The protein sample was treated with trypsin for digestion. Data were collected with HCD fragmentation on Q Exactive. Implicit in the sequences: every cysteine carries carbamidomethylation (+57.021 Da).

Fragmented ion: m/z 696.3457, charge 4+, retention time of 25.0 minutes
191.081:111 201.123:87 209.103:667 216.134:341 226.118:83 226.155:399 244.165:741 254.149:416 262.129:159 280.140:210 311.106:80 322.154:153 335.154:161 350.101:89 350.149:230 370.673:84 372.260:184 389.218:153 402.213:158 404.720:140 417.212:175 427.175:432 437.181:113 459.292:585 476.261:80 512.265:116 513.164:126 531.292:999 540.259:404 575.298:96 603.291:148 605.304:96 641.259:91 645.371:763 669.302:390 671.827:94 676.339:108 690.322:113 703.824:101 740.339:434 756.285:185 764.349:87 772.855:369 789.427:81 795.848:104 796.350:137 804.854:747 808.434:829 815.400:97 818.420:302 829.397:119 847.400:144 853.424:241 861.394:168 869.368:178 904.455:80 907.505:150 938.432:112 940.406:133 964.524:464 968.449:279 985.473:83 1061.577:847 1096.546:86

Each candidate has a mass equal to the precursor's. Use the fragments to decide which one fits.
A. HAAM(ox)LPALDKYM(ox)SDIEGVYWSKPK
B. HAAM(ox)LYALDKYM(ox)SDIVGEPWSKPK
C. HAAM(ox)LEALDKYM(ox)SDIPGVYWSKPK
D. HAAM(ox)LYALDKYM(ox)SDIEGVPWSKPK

Option: C; peptide: HAAM(ox)LEALDKYM(ox)SDIPGVYWSKPK. Matched b and y ion counts: 13 for A, 9 for B, 25 for C and 9 for D.

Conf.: 99%
Ions assigned: y2 (244.17), y3 (372.26), y4 (459.29), y5 (645.37), y6 (808.43), y6 2+ (404.72), y7 (907.51), y8 (964.52), y9 (1061.58), y9 2+ (531.29), b2 (209.10), b3 (280.14), b4 (427.18), b5 (540.26), b6 (669.30), b6 2+ (335.15), b7 (740.34), b7 2+ (370.67), b8 (853.42), b9 (968.45), b10 (1096.55), b12 2+ (703.82), b14 2+ (804.85), b15 2+ (861.39), b17 2+ (938.43), y2-H2O (226.16), b3-H2O (262.13), b5-CH4SO (476.26), b6-CH4SO (605.30), b7-CH4SO (676.34), b8-CH4SO (789.43), b9-CH4SO (904.46), b14-H2O 2+ (795.85), a5 (512.27), internal SK (216.13), internal PGV (254.15), internal YM(ox) (311.11), internal YW-CO (322.15), internal M(ox)SD (350.10), internal YW (350.15), internal WSK (402.21), internal PGVY (417.21), internal YWS (437.18), internal YM(ox)SD (513.16), internal PGVYW (603.29), internal PGVYWS (690.32), b14-H2O 2+ M+1 (796.35)